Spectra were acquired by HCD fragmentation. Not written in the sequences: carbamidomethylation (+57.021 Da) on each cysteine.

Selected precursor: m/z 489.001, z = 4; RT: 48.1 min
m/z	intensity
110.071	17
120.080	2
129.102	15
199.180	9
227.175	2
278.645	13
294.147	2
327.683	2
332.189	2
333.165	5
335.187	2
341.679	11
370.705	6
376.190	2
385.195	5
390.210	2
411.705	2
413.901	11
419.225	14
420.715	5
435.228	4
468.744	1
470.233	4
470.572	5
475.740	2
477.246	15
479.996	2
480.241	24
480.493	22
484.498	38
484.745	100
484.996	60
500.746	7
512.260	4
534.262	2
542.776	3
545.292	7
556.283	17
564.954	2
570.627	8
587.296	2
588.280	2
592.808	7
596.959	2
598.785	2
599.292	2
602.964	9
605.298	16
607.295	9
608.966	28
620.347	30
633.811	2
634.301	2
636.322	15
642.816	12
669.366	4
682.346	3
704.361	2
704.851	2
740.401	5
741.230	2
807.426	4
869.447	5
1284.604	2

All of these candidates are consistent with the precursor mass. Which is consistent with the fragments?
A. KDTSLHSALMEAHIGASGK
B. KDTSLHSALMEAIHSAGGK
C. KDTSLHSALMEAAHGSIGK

Answer: B

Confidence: 99%
Labelled peaks:
m/z 110.071: immonium H
m/z 129.102: y1-H2O
m/z 278.645: y6^2
m/z 332.189: y4
m/z 333.165: b6-NH3^2
m/z 335.187: y7^2
m/z 341.679: b6^2
m/z 370.705: y8^2
m/z 376.190: b7-H2O^2
m/z 385.195: b7^2
m/z 411.705: b8-H2O^2
m/z 419.225: y5
m/z 420.715: b8^2
m/z 435.228: y9^2
m/z 468.744: b9-NH3^2
m/z 470.233: y14^3
m/z 484.498: parent-H2O^4
m/z 484.745: parent-NH3^4
m/z 484.996: parent-NH3^4 13C
m/z 500.746: y10^2
m/z 512.260: b14^3
m/z 534.262: b10-NH3^2
m/z 542.776: b10^2
m/z 545.292: b5
m/z 556.283: y6
m/z 564.954: b16^3
m/z 570.627: y17^3
m/z 592.808: y12^2
m/z 598.785: b11-NH3^2
m/z 599.292: b11-NH3^2 13C
m/z 602.964: b18^3
m/z 607.295: b11^2
m/z 608.966: y18^3
m/z 633.811: b12-H2O^2
m/z 634.301: b12-NH3^2
m/z 636.322: y13^2
m/z 642.816: b12^2
m/z 669.366: y7
m/z 682.346: b6
m/z 704.851: y14^2
m/z 740.401: y8
m/z 869.447: y9